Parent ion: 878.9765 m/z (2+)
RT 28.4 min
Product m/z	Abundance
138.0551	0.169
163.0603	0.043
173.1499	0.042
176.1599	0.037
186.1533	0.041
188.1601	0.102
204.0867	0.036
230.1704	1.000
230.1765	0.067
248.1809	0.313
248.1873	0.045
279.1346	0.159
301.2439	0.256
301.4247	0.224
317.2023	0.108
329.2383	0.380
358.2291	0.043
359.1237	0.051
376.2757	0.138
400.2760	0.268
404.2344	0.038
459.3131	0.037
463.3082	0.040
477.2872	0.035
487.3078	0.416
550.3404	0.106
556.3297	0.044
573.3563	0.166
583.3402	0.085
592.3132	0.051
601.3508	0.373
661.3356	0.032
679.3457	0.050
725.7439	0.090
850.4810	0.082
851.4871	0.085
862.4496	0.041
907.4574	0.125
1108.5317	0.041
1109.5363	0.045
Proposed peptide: [TMT6plex]-SSTSSIDSNVSSK[TMT6plex] (confidence 0.90)
PTMs: a TMT 6/10/11-plex tag on the N-terminus and a TMT 6/10/11-plex tag on K13
Elemental formula: C66[13C]8H127N17[15N]2O29
Precursor error: +7.3 ppm
Intensity explained: 36%
Organism: Mus musculus
Residues the ladder does not order: T3-S4, I6-D7, S8-N9
Annotation: {"376.2757": "y1+", "463.3082": "y2+", "550.3404": "y3+", "850.4810": "y6+", "317.2023": "b1+", "404.2344": "b2+", "592.3132": "b4+", "679.3457": "b5+", "907.4574": "b7+", "1108.5317": "b9+", "661.3356": "b5-H2O+", "477.2872": "a3+", "230.1704": "intact tag", "851.4871": "y6+ isotope", "1109.5363": "b9+ isotope"}

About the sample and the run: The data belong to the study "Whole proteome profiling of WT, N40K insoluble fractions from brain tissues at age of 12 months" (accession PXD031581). Material from Mus musculus was analysed. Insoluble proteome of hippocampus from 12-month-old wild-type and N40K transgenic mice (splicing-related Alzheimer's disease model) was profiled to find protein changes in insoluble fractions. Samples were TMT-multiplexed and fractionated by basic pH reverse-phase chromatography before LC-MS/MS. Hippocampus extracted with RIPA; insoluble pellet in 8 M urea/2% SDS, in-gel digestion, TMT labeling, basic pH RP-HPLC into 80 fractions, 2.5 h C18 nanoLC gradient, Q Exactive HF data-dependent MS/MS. The sample: run type: fraction series; material: hippocampus; time: 12 months of age; extract: RIPA-insoluble fraction (8 M urea, 2% SDS); tmt mix: wild type and N40K transgenic; fraction: 35. The digestion used trypsin. The fragmentation method was HCD, and the measurements were made on Q Exactive HF.